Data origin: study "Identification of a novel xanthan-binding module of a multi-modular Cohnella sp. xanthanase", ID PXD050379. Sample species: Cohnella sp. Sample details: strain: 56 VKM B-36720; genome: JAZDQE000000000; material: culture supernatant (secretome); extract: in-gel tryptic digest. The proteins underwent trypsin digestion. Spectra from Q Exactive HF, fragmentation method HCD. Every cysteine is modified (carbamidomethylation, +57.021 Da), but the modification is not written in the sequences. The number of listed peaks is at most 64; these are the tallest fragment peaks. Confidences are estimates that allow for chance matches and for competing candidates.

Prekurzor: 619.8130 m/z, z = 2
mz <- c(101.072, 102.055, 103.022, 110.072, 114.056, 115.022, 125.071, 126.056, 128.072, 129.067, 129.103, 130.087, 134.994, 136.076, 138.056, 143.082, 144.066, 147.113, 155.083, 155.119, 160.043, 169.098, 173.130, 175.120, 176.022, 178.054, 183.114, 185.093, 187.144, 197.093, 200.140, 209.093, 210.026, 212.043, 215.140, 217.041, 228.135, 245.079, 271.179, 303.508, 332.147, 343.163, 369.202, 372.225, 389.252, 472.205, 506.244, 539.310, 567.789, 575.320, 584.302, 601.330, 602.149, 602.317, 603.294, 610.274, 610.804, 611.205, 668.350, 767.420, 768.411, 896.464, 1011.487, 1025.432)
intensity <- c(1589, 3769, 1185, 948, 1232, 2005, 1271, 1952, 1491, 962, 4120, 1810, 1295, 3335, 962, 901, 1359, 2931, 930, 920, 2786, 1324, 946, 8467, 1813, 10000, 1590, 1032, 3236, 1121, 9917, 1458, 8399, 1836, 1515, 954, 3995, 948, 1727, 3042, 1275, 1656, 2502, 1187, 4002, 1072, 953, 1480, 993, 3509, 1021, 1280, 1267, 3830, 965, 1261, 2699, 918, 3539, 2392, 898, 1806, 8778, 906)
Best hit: NIDEVQ[+0.9840]AVGHR - 0.99
Formula: C51H83N17O19 | Calculated monoisotopic mass: 1237.6051 Da | Protein match: Acetate kinase (ackA, A0ABT6TI56) | Residues: 81-91 | Neutral mass: 1237.611 Da | Stretches of unproven order: N1-I2, A7-V8, G9-H10
Explained peaks: 102.06: immonium E, 110.07: immonium H, 175.12: y1, 200.14: a2, 228.14: b2, 343.16: b3, 369.20: y3, 472.21: b4, 506.24: y9++, 539.31: y5, 610.80: prec-H2O++, 668.35: y6, 767.42: y7, 896.46: y8, 1011.49: y9